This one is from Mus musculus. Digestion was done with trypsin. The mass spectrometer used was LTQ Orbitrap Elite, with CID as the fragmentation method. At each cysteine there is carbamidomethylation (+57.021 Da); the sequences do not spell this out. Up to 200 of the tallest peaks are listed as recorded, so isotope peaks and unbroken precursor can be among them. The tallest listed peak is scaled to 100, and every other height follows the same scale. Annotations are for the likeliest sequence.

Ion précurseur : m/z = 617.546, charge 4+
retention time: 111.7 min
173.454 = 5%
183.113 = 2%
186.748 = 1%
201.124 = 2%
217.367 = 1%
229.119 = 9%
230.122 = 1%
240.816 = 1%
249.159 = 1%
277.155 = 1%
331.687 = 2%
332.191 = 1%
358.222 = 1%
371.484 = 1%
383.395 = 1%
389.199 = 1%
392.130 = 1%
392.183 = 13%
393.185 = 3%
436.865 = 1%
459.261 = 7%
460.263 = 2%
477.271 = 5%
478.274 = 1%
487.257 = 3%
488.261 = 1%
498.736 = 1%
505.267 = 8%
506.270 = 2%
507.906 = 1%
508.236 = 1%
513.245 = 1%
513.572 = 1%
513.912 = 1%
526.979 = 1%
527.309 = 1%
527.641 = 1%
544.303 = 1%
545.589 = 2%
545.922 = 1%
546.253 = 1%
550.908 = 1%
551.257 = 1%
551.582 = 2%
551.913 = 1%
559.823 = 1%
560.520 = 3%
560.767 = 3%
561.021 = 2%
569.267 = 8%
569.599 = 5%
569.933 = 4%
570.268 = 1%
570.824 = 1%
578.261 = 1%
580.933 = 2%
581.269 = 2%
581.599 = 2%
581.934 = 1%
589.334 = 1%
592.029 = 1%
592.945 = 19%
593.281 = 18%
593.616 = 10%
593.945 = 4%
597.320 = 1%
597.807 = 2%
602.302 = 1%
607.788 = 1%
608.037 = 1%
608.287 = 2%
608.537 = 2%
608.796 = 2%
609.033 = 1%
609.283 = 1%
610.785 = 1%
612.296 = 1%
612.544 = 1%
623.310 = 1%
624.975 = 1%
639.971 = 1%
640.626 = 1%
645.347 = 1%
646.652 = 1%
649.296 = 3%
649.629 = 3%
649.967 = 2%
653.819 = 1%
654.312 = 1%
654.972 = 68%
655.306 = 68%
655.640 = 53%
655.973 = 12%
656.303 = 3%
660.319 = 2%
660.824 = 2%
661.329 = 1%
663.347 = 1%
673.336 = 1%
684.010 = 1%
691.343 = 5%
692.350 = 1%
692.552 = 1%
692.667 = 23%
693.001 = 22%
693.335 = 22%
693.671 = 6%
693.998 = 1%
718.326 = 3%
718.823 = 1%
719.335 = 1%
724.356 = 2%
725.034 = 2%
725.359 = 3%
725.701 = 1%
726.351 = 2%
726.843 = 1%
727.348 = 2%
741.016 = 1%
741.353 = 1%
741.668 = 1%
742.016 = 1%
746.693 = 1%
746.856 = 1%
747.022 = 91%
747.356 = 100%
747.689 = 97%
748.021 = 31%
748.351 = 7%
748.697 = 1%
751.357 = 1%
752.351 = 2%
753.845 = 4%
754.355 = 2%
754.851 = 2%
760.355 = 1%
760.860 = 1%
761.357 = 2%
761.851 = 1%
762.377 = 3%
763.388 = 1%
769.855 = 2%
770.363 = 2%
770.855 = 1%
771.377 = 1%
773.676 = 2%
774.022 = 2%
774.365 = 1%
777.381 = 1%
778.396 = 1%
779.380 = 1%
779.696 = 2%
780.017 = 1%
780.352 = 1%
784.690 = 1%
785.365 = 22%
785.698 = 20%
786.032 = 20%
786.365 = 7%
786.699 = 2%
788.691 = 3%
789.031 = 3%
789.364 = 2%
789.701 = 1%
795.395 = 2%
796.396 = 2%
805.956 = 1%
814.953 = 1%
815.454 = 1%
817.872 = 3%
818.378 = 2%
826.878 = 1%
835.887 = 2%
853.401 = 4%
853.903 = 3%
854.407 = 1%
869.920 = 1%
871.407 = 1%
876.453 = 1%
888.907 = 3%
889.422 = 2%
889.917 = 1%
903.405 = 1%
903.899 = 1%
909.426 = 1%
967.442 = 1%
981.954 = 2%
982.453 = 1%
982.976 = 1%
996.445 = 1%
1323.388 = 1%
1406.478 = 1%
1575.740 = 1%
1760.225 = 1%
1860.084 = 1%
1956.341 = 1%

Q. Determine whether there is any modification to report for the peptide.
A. The answer is no.

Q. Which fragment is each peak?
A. {"331.69": "y5^2", "389.20": "y6^2 +D", "718.33": "y11^2", "753.85": "y12^2 +A", "817.87": "y13^2 +Q", "545.59": "y13^3", "853.40": "y14^2 +A", "569.27": "y14^3", "888.91": "y15^2 +A", "592.95": "y15^3", "981.95": "y16^2 +W", "654.97": "y16^3", "692.67": "y17^3 +L", "747.02": "y18^3 +Y", "560.52": "y18^4", "785.37": "y19^3 +D", "229.12": "b2 +LD", "392.18": "b3 +Y", "505.27": "b4 +L", "691.34": "b5 +W", "762.38": "b6 +A", "1575.74": "b13", "903.41": "b15^2 +DD", "487.26": "b4-H2O", "673.34": "b5-H2O", "201.12": "a2", "477.27": "a4", "663.35": "a5", "249.16": "internal YL-CO", "277.16": "internal YL", "578.26": "internal DYLW", "230.12": "b2 iso1", "332.19": "y5^2 iso1", "393.19": "b3 iso1", "478.27": "a4 iso1", "488.26": "b4-H2O iso1", "506.27": "b4 iso1", "545.92": "y13^3 iso1", "546.25": "y13^3 iso2", "560.77": "y18^4 iso1", "561.02": "y18^4 iso2", "569.60": "y14^3 iso1", "569.93": "y14^3 iso2", "570.27": "y14^3 iso3", "593.28": "y15^3 iso1", "593.62": "y15^3 iso2", "593.95": "y15^3 iso3", "655.31": "y16^3 iso1", "655.64": "y16^3 iso2", "655.97": "y16^3 iso3", "692.35": "b5 iso1", "693.00": "y17^3 iso1", "693.34": "y17^3 iso2", "693.67": "y17^3 iso3", "718.82": "y11^2 iso1", "747.36": "y18^3 iso1", "747.69": "y18^3 iso2", "748.02": "y18^3 iso3", "785.70": "y19^3 iso1", "786.03": "y19^3 iso2", "786.37": "y19^3 iso3", "818.38": "y13^2 iso1", "853.90": "y14^2 iso1", "854.41": "y14^2 iso2", "903.90": "b15^2 iso1", "982.45": "y16^2 iso1"}

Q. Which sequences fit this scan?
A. LDYLWAAQAEEERDDMERVK
ID confidence: very high